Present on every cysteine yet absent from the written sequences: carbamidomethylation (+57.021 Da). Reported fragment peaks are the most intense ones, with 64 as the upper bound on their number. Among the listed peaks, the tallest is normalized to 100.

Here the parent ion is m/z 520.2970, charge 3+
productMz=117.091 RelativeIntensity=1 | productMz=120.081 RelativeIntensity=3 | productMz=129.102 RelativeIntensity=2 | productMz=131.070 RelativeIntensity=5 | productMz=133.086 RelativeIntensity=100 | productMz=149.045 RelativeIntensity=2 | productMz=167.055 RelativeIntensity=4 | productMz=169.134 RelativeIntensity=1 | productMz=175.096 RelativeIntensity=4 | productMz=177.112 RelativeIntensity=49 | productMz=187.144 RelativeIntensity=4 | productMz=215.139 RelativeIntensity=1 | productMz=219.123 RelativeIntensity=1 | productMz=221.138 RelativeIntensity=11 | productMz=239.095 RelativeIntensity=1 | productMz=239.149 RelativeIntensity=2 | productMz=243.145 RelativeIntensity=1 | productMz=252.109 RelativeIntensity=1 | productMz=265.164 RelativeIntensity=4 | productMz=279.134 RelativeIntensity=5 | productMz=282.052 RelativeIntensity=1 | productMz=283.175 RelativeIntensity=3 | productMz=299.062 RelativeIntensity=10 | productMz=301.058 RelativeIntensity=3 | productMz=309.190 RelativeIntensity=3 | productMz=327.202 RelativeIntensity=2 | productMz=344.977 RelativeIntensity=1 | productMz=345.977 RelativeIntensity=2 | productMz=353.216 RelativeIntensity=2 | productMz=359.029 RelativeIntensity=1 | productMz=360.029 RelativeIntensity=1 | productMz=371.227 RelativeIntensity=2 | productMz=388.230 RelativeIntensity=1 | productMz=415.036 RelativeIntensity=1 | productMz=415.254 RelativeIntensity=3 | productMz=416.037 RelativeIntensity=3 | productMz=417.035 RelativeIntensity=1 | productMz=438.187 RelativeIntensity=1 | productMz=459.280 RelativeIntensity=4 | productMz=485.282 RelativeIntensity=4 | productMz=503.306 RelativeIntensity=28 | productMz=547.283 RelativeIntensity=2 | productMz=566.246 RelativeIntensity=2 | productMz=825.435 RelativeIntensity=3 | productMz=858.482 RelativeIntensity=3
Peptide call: FTQPVKPYLPAAAR (60%); another sequence or form (40%)
Measured neutral mass: 1557.869 Da
Fragment ions:
imm. F	120.081
y5 2+	243.145
y4	388.230
y5	485.282
y8	858.482

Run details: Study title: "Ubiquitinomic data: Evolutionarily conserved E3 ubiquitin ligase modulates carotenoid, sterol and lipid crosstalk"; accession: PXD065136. The sample is from Phaffia rhodozyma. Recorded for this sample: strain: CBS 6938; material: cells; time: 12 h culture; extract: K-ε-GG ubiquitin remnant peptide enrichment. The digesting enzyme was trypsin. The spectra come from Q Exactive HF-X, and fragmentation was by HCD.